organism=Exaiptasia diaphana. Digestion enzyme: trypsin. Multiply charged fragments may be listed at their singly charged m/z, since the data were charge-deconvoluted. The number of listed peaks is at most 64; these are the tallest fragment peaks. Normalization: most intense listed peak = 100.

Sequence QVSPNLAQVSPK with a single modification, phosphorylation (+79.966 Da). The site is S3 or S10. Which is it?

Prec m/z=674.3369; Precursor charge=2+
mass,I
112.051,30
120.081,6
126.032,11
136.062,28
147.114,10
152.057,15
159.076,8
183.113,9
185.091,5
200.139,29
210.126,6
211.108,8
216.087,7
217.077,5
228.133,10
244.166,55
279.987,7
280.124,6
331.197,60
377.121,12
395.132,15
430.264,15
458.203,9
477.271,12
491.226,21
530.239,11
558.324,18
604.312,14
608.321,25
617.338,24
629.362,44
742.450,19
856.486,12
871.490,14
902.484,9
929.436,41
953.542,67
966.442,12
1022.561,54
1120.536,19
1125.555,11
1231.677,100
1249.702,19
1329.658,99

With the modification at S3, the peptide reads QVS(ph)PNLAQVSPK. Evidence: y3 at 331.197, y6 at 629.362 and y9 at 953.542. Fits S3. Does not fit S10.

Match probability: 99%
Ion assignments:
- 147.114: y1
- 185.091: int SP
- 200.139: a2
- 210.126: b2-H2O
- 211.108: b2-NH3
- 228.133: b2
- 244.166: y2
- 331.197: y3
- 377.121: b3-H2O
- 395.132: b3
- 430.264: y4
- 477.271: y9++
- 558.324: y5
- 629.362: y6
- 742.450: y7
- 856.486: y8
- 953.542: y9
- 1022.561: y10-H3PO4
- 1120.536: y10